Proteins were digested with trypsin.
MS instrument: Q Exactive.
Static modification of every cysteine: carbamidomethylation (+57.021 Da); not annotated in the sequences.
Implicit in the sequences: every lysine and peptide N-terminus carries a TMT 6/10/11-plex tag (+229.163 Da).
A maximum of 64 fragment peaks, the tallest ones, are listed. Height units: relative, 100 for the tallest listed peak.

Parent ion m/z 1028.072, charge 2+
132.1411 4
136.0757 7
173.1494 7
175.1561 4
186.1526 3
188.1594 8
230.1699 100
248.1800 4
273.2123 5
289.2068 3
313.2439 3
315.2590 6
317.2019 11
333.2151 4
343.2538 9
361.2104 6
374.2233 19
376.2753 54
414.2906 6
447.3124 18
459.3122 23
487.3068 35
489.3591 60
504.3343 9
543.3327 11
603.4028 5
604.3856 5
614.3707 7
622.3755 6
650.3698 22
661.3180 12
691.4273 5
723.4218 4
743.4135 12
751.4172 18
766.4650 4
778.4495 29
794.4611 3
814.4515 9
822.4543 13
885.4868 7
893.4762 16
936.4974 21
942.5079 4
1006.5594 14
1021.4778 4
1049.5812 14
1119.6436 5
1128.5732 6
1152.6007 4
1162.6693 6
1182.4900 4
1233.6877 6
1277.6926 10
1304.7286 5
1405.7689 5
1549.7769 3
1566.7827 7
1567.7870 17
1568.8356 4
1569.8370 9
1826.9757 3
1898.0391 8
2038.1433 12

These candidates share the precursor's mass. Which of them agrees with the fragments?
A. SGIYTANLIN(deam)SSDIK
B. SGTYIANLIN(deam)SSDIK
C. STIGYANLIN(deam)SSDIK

The answer is A, SGIYTANLIN(deam)SSDIK. For the b and y ions, the match counts are 22 for A, 19 for B and 18 for C.

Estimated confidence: confident, 99%
What each peak is: intact tag = 230.17; y2 = 489.36; y1 = 376.28; b3 = 487.31; y5 = 778.45; a3 = 459.31; b4 = 650.37; b7 = 936.50; b2 = 374.22; b5 = 751.42; y6 = 893.48; y7 = 1006.56; b8 = 1049.58; b6 = 822.45; b1 = 317.20; b10 = 1277.69; immonium Y = 136.08; b13 = 1566.78; a4 = 622.38; y9 = 1233.69; b9 = 1162.67; y11 = 1405.77; y10 = 1304.73; y8 = 1119.64; y3 = 604.39; y12 = 1568.84; a5 = 723.42; a6 = 794.46; a1 = 289.21